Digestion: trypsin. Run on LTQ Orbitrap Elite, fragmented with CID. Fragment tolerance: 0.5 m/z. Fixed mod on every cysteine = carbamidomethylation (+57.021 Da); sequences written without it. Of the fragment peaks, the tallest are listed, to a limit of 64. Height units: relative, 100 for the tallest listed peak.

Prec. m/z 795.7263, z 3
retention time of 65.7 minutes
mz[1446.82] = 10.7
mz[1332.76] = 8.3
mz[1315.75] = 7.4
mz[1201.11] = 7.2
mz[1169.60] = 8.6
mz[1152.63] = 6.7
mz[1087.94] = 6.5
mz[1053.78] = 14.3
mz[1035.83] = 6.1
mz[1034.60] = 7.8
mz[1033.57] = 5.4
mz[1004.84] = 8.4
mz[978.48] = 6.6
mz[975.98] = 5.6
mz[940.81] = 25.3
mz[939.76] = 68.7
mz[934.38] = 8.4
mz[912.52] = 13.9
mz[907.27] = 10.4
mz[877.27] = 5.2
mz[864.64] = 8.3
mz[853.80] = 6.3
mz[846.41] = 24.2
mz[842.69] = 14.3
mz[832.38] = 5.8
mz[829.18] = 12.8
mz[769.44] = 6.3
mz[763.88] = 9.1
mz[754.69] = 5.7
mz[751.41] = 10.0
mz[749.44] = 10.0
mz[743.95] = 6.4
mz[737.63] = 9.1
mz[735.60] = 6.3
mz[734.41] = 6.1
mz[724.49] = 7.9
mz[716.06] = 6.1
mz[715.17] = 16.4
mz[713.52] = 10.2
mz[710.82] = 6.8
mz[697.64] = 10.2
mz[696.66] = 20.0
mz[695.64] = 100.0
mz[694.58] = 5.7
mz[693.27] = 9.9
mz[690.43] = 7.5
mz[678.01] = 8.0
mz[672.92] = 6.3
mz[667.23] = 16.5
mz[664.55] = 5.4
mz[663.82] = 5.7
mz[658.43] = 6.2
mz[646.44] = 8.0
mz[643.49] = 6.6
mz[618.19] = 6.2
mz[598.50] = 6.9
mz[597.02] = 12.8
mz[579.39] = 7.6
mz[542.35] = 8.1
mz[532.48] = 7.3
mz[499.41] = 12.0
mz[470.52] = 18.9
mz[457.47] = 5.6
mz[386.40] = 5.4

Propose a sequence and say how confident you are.
IWNQGNAQEQYNPFPVNPLR, 99%

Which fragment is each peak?
a3: 386.40
y8^2: 470.52
y4: 499.41
b4: 542.35
y5: 598.50
b11^2: 667.23
y11^2: 672.92
y6: 695.64
y6 isotope: 696.66
b6: 713.52
b12-18^2: 715.17
y12^2: 737.63
y7: 842.69
b8: 912.52
y8: 939.76
y8 isotope: 940.81
y9: 1053.78
b10-17: 1152.63
b10: 1169.60
b11-17: 1315.75
b11: 1332.76
b12: 1446.82